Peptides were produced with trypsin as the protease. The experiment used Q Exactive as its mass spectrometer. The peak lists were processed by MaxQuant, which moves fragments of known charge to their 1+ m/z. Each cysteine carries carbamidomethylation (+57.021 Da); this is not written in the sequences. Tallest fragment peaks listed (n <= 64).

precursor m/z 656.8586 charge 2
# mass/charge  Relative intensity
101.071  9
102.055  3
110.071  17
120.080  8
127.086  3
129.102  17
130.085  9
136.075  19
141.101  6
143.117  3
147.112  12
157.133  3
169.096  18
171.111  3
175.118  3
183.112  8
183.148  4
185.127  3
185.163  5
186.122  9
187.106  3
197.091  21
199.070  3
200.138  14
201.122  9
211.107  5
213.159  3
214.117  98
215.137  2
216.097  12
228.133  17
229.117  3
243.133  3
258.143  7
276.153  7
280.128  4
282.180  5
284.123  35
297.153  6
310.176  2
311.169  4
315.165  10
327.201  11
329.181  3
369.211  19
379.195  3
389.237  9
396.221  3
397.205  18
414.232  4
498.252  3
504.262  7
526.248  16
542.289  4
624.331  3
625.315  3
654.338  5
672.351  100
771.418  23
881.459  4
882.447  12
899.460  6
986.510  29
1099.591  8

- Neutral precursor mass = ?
  Taking the proton mass 1.00728 off the m/z and then multiplying by 2 gives 1311.703 Da.

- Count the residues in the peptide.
  Number of residues: 12.

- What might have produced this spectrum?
  1. VNLSQVPADIEK 99%

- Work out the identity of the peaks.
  [(101.07, "imm(Q)"), (102.06, "imm(E)"), (129.10, "y1-H2O"), (130.09, "y1-NH3"), (141.10, "int(PA-CO)"), (147.11, "y1"), (169.10, "int(PA)"), (183.11, "int(LS-H2O)"), (186.12, "a2"), (197.09, "b2-NH3"), (200.14, "int(NL-CO)"), (201.12, "int(LS)"), (214.12, "b2"), (215.14, "int(IE-CO)"), (216.10, "int(SQ)"), (228.13, "int(NL)"), (229.12, "int(DI)"), (243.13, "int(IE)"), (258.14, "y2-H2O"), (276.15, "y2"), (284.12, "int(PAD)"), (297.15, "int(NLS-H2O)"), (310.18, "b3-NH3"), (311.17, "int(LSQ-H2O)"), (315.17, "int(NLS)"), (327.20, "b3"), (329.18, "int(LSQ)"), (389.24, "y3"), (396.22, "b4-H2O"), (397.21, "b4-NH3"), (414.23, "b4"), (504.26, "y4"), (526.25, "int(PADIE)"), (542.29, "b5"), (624.33, "b6-NH3"), (654.34, "y6-H2O"), (672.35, "y6"), (771.42, "y7"), (881.46, "y8-H2O"), (882.45, "y8-NH3"), (986.51, "y9"), (1099.59, "y10")]

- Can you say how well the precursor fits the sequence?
  Calculated m/z 656.8590 implies an error of -0.6 ppm.

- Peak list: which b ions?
  b2, b3, b4 and b5.